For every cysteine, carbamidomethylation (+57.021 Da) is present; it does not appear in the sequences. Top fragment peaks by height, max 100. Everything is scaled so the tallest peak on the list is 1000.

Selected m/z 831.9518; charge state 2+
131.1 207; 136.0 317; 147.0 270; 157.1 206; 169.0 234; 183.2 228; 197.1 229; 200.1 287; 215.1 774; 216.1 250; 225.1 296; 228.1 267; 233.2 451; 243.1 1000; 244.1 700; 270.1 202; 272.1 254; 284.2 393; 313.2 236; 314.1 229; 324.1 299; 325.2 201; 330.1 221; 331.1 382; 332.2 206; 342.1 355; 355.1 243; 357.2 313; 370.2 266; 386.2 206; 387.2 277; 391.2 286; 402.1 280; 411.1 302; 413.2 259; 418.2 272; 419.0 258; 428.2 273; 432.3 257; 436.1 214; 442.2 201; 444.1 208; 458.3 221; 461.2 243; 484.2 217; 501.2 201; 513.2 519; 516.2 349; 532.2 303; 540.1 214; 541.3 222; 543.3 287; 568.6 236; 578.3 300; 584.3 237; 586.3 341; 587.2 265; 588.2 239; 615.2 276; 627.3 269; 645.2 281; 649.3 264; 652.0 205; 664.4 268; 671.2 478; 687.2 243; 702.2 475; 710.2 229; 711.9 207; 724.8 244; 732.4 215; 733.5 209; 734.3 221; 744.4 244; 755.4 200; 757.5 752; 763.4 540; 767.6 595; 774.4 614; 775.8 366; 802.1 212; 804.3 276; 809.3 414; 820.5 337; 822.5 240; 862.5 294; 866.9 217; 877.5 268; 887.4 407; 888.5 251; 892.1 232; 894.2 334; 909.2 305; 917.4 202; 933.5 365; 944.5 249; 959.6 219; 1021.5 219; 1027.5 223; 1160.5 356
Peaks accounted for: 147.0 [y1] | 357.2 [y3] | 458.3 [y4] | 586.3 [y5] | 774.4 [y7] | 887.4 [y8] | 1160.5 [y11] | 243.1 [b2] | 1027.5 [y10-H2O] | 225.1 [b2-H2O] | 215.1 [a2] | 888.5 [y8 13C]
Proposed sequence: LEFLDSAISTQTLPK
ID confidence: secure
Molecular formula: C75H123N17O25; Calculated mass: 1661.8876 Da; Precursor mass error: +0.9 ppm; Explained intensity: 17%; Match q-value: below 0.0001; Protein: GTP-binding protein, HSR1-related (Tery_2380, Q112H4); Location: 259-273; Stretches of unproven order: L1-E2, F3-L4, D5-A7, S9-T10, L13-P14

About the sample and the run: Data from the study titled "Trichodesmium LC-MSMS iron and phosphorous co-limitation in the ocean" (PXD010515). The biological material was derived from Trichodesmium erythraeum IMS101. Experimental condition: strain: IMS101. The protease here was trypsin. Note that the instrument was Orbitrap Fusion. Fragment m/z values are accurate only to about 0.5.